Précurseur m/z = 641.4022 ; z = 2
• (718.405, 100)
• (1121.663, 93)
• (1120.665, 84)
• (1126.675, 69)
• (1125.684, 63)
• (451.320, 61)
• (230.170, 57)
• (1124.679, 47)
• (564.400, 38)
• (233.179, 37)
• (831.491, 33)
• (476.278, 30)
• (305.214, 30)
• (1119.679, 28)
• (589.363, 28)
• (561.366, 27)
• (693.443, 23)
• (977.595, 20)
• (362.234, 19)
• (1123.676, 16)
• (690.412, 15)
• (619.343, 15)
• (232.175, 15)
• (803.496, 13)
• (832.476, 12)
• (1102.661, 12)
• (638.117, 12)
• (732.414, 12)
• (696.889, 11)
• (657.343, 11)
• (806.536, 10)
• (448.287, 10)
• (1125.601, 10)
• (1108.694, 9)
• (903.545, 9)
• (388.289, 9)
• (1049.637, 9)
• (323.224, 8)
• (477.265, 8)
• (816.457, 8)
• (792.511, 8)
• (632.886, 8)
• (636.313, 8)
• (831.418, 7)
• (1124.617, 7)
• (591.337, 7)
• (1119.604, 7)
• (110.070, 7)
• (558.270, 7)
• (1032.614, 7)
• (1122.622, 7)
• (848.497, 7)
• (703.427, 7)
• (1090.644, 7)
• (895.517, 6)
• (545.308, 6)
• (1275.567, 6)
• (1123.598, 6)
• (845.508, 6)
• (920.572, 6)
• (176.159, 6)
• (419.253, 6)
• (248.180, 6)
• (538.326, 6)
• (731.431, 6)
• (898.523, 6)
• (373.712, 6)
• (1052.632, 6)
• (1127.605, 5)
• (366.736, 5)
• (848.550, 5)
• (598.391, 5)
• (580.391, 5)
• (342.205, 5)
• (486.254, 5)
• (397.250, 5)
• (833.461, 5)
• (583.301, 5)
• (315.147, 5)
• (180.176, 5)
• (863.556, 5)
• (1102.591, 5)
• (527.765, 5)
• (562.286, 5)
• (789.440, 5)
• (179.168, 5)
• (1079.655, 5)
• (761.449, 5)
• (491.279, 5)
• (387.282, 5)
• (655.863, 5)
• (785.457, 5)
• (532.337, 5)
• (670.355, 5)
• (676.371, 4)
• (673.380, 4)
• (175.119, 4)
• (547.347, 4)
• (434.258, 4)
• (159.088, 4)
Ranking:
  (tmtpro)-GGLGELK(tmtpro) (95%)
Modifications: a TMTpro tag on the N-terminus and a TMTpro tag on K7 | Matched intensity: 29% | Bond coverage: 6 of 6 | Source protein: Hepatocyte nuclear factor 3-beta (FOXA2, Q9Y261) | Species: Homo sapiens | Observed mass: 1280.790 Da | Order taken from the database: none
Peak assignments:
ion	m/z
y1 +K(tmtpro)	451.32
y2 +L	564.40
y3 +E	693.44
y5 +LG	863.56
y6 +G	920.57
b1 +(tmtpro)-G	362.23
b2 +G	419.25
b3 +L	532.34
b4 +G	589.36
b5 +E	718.41
b6 +L	831.49
y4-H2O++	366.74
y6-NH3	903.55
a4	561.37
a5	690.41
a6	803.50
parent-NH3++	632.89
tag ion	305.21

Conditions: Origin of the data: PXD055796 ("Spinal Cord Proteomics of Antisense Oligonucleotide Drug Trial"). Origin (species): Homo sapiens. Sample conditions: run type: fraction series; material: spinal cord tissue; extract: high-pH reversed-phase peptide fraction; fraction: 87. Protease used: trypsin. Instrument: Orbitrap Astral, HCD.